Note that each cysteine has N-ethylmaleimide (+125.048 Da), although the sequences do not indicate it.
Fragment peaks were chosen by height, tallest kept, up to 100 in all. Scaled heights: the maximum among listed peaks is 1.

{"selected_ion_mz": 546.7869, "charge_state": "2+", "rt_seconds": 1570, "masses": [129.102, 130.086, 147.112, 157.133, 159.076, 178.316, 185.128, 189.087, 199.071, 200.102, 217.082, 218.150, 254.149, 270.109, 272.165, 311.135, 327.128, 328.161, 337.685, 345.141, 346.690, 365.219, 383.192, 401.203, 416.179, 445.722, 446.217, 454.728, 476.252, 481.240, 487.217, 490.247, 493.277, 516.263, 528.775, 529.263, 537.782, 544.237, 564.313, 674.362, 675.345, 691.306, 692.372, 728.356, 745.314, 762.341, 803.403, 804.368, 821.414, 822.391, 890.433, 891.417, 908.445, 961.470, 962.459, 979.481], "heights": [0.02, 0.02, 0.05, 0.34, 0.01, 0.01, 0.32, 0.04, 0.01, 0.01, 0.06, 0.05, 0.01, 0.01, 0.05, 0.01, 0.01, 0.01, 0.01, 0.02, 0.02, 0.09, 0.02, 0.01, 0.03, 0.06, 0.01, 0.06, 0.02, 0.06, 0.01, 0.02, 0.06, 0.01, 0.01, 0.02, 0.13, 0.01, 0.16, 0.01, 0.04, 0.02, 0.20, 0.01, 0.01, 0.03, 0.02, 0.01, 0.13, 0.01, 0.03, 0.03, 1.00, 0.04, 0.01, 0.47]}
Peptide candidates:
* IASEQAQFAK: 99%
Modified residues: none
Molecular formula: C48H77N13O16
Calculated monoisotopic mass: 1091.5611 Da
Precursor mass error: -1.7 ppm
Intensity explained: 94%
Backbone bonds with an ion: 9 of 9
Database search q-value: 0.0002
Order taken from the database: none
Annotated peaks: 147.112 (y1), 218.150 (y2), 365.219 (y3), 493.277 (y4), 564.313 (y5), 692.372 (y6), 346.690 (y6²⁺), 821.414 (y7), 908.445 (y8), 454.728 (y8²⁺), 979.481 (y9), 490.247 (y9²⁺), 185.128 (b2), 401.203 (b4), 529.263 (b5), 728.356 (b7), 129.102 (y1-H2O), 130.086 (y1-NH3), 476.252 (y4-NH3), 675.345 (y6-NH3), 803.403 (y7-H2O), 890.433 (y8-H2O), 891.417 (y8-NH3), 445.722 (y8-H2O²⁺), 446.217 (y8-NH3²⁺), 961.470 (y9-H2O), 962.459 (y9-NH3), 481.240 (y9-H2O²⁺), 254.149 (b3-H2O), 383.192 (b4-H2O), 157.133 (a2), 537.782 (precursor-H2O²⁺), 159.076 (int(AS)), 189.087 (int(SE-CO)), 199.071 (int(SE-H2O)), 200.102 (int(QA)), 217.082 (int(SE)), 327.128 (int(SEQ-H2O)), 328.161 (int(QAQ)), 345.141 (int(SEQ)), 416.179 (int(ASEQ))

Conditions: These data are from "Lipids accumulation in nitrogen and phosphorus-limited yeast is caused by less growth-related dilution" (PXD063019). Species listed for the study: Yarrowia lipolytica and Rhodotorula toruloides. Experimental condition: strain: IFO0880; material: cells; method: label-free data-dependent acquisition, Orbitrap Fusion Lumos. Proteins were digested with trypsin. Fragmentation technique: HCD.